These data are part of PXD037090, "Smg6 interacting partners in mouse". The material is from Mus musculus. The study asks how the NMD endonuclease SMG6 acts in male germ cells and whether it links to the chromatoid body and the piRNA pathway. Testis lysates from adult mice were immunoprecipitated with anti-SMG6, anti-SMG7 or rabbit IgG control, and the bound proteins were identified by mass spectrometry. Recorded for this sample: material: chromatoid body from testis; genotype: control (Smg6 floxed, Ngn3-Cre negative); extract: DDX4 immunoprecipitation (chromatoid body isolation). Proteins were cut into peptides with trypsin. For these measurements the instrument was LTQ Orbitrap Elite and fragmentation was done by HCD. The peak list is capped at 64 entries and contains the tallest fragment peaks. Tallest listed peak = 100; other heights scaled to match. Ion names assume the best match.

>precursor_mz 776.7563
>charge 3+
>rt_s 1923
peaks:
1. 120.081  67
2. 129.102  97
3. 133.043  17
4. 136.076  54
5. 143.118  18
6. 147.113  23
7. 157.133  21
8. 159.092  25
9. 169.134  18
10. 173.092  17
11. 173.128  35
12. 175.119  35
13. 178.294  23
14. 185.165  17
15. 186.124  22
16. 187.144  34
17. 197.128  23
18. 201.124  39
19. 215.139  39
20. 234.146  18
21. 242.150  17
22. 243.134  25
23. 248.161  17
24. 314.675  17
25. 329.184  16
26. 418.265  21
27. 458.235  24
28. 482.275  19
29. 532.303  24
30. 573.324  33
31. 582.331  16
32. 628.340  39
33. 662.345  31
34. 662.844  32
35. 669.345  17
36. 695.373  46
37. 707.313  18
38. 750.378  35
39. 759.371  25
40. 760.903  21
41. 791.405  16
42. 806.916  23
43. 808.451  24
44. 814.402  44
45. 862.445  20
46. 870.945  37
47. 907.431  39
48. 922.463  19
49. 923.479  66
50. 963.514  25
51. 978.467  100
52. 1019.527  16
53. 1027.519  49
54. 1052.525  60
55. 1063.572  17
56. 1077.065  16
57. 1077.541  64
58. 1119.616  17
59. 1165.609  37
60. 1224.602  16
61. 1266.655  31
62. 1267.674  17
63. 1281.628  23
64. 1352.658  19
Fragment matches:
- y1, 147.113
- y2, 248.161
- y4, 418.265
- y5, 532.303
- y6, 695.373
- y7, 808.451
- y8, 923.479
- y9, 1052.525
- y10, 1165.609
- y11, 1266.655
- b2, 186.124
- b9++, 482.275
- b11++, 582.331
- b14++, 760.903
- y1-H2O, 129.102
- y4-NH3++, 201.124
- y19-NH3++, 1063.572
- b11-H2O++, 573.324
- int. QLS, 329.184
- immonium Y, 136.076
Putative IDs:
* GKNVVHQLSVTLEDLYNGITK: 0.99
Mods: none
Chemical formula: C103H170N28O33
Calculated monoisotopic mass: 2327.2485 Da
Precursor mass error: -0.6 ppm
Matched intensity: 35%
Cleavages seen: 12 of 20
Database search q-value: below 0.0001
Source protein: DnaJ homolog subfamily A member 4 (Dnaja4, Q9JMC3)
Protein positions: 105-125
Organism: Mus musculus
Residues whose order the peaks leave open: G1-K2, N3-S9, G18-I19